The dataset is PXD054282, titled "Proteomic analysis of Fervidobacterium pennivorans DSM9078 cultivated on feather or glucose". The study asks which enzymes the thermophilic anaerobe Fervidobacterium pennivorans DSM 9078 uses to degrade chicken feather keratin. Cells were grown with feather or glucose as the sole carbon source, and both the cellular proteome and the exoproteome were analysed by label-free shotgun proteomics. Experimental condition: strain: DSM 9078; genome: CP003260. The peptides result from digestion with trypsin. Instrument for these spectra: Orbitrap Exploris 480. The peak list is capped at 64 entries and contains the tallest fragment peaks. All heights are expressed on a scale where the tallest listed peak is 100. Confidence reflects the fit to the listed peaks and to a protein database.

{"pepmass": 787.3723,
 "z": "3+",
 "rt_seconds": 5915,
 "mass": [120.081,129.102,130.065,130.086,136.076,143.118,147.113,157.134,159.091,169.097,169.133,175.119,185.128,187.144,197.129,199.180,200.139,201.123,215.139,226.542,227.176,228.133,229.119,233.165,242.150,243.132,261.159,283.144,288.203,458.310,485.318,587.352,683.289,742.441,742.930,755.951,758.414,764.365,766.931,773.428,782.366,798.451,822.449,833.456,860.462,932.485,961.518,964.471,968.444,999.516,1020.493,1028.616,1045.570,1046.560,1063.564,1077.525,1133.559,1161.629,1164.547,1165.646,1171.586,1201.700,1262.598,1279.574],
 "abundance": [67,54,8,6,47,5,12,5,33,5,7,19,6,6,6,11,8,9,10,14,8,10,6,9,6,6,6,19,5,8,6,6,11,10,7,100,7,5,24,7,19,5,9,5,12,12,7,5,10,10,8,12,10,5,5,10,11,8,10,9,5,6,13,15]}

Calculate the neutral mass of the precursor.
Taking the proton mass 1.00728 off the m/z and then multiplying by 3 gives 2359.095 Da.

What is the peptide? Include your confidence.
THDTLDVWIDSGC(cam)SWEAVIR
Probability: 0.99

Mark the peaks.
159.091 -> imm W, 782.366 -> b7, 175.119 -> y1, 1279.574 -> y11, 860.462 -> y7, 1164.547 -> y10, 968.444 -> b8, 1077.525 -> y9, 1020.493 -> y8, 458.310 -> y4, 773.428 -> y6, 587.352 -> y5, 288.203 -> y2, 764.365 -> b7-H2O

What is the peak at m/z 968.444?
The ion b8 gives the peak at m/z 968.444; it corresponds to the first 8 residues (THDTLDVW), charge 1+.